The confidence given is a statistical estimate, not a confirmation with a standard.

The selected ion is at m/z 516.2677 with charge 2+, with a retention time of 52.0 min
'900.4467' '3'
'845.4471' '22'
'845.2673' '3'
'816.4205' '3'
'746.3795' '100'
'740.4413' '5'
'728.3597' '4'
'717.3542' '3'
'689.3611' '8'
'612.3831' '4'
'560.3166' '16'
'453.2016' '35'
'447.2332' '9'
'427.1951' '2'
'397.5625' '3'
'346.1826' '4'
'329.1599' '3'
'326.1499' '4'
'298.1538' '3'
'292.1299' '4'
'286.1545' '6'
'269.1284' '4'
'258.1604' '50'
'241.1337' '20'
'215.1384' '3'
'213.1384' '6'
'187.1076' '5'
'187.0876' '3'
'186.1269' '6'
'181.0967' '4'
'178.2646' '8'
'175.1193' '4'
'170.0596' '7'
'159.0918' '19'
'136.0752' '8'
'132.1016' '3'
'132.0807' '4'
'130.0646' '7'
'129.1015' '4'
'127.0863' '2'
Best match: WVGELTNGR
Reliability: 0.99
Calculated mass: 1030.5196 Da
Precursor mass error: +1.2 ppm
Matched intensity: 60%
Bond coverage: 7 of 8
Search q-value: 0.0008
Protein: Proteasome subunit alpha type-3 (PSMA3, P25788)
Stretches of unproven order: N7-G8
Matched peaks:
ion	m/z
y7	746.3795
a2	258.1604
y8	845.4471
immonium W	159.0918
y5	560.3166
y4	447.2332
y6	689.3611
b2	286.1545
y1	175.1193
y7-H2O	728.3597
y3	346.1826
int(LT)	215.1384
y3-NH3	329.1599

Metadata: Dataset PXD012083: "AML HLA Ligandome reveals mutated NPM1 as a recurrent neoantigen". Species of origin: Homo sapiens. Recorded for this sample: clinical group: acute myeloid leukemia; extract: HLA-bound peptides (immunoprecipitation). The samples were not digested with a protease. Fragmentation = HCD.